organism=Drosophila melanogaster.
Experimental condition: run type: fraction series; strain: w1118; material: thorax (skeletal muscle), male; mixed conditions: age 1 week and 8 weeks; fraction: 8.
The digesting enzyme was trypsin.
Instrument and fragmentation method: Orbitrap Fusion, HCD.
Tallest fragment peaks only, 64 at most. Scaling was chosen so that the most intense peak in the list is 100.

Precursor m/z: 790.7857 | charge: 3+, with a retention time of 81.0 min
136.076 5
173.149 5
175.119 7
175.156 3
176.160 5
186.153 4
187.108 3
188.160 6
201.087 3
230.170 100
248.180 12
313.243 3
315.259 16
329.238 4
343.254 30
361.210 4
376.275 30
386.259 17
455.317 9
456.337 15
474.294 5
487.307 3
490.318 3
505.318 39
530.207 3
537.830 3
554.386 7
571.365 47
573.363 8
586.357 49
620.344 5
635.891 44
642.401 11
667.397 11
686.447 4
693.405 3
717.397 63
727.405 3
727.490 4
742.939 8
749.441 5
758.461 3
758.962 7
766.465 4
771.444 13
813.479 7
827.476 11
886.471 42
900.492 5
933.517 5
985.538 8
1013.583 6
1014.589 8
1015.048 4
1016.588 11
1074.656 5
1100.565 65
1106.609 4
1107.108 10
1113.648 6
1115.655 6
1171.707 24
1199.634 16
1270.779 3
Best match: [TMT6plex]-LLDAEDVDVPK[TMT6plex]PDEK[TMT6plex]
Match probability: 99%
Competing matches: none
Monoisotopic mass: 2369.3298 Da
Explained intensity: 79%
Backbone bonds with an ion: 14 of 14
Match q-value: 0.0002
Protein match: Muscle-specific protein 300 kDa (Msp300, M9MRD1)
Position in protein: 854-868
Observed mass: 2369.335 Da
Order not fixed by the main ion series: none
Peak identities: {"376.275": "y1", "505.318": "y2", "620.344": "y3", "717.397": "y4", "1074.656": "y5", "537.830": "y5 2+", "1171.707": "y6", "586.357": "y6 2+", "1270.779": "y7", "635.891": "y7 2+", "693.405": "y8 2+", "742.939": "y9 2+", "900.492": "y12 2+", "343.254": "b1", "456.337": "b2", "571.365": "b3", "642.401": "b4", "771.444": "b5", "886.471": "b6", "985.538": "b7", "1100.565": "b8", "1199.634": "b9", "827.476": "b11 2+", "933.517": "b13 2+", "487.307": "y2-H2O", "315.259": "a1", "201.087": "int. AE", "455.317": "int. PK[TMT6plex]", "554.386": "int. VPK[TMT6plex]", "667.397": "int. PK[TMT6plex]PD", "230.170": "tag ion"}